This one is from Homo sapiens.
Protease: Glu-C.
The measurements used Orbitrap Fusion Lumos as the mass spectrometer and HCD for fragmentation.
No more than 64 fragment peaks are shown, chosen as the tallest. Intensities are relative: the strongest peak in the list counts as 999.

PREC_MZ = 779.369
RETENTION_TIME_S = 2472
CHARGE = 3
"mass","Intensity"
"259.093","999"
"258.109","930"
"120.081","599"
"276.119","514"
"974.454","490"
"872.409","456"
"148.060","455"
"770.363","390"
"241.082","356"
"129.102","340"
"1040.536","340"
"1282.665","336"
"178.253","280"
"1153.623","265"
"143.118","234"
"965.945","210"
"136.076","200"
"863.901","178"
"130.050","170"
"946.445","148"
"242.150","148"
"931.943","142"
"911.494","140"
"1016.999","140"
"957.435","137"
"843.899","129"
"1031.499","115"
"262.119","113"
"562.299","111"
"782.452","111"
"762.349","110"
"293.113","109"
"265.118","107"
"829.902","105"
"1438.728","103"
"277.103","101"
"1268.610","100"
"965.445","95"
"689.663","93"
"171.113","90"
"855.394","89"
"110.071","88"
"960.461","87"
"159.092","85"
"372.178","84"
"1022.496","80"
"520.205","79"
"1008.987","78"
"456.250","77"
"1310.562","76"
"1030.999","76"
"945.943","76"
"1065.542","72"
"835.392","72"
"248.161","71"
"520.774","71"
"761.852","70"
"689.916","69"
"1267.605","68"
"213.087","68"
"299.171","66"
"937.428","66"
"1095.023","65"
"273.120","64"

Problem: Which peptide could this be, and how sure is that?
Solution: YELRKNNFSDTGNFGFGIQE
Posterior probability: 0.99

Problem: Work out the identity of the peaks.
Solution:
- y2-NH3, 259.09
- y2-H2O, 258.11
- Imm-F, 120.08
- y2, 276.12
- b17 2+, 974.45
- b15 2+, 872.41
- y1, 148.06
- b13 2+, 770.36
- int GI-CO, 143.12
- b17-H2O 2+ 13C, 965.95
- Imm-Y, 136.08
- b15-NH3 2+, 863.90
- y1-H2O, 130.05
- b16 2+ 13C, 946.45
- int IQ, 242.15
- y17-NH3 2+, 957.44
- b14 2+, 843.90
- b18 2+ 13C, 1031.50
- int NF, 262.12
- b4, 562.30
- b13-NH3 2+ 13C, 762.35
- b2, 293.11
- a2, 265.12
- b10 13C, 1268.61
- b17-H2O 2+, 965.45
- int GI, 171.11
- y3-NH3, 372.18
- y18 2+, 1022.50
- b18 2+, 1031.00
- b16 2+, 945.94
- b8, 1065.54
- b14-NH3 2+, 835.39
- b13-NH3 2+, 761.85
- b10, 1267.61
- int GIQ, 299.17
- b16-NH3 2+, 937.43
- b19 2+, 1095.02
- int TGN, 273.12

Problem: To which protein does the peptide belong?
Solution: Large ribosomal subunit protein uL5 (RPL11, P62913), residues 92 to 111.

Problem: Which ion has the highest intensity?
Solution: m/z 259.093 is labelled y2-NH3, which refers to the last 2 residues (QE), charge 1+ after loss of ammonia.

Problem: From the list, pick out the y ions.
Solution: y1, y2 and y18.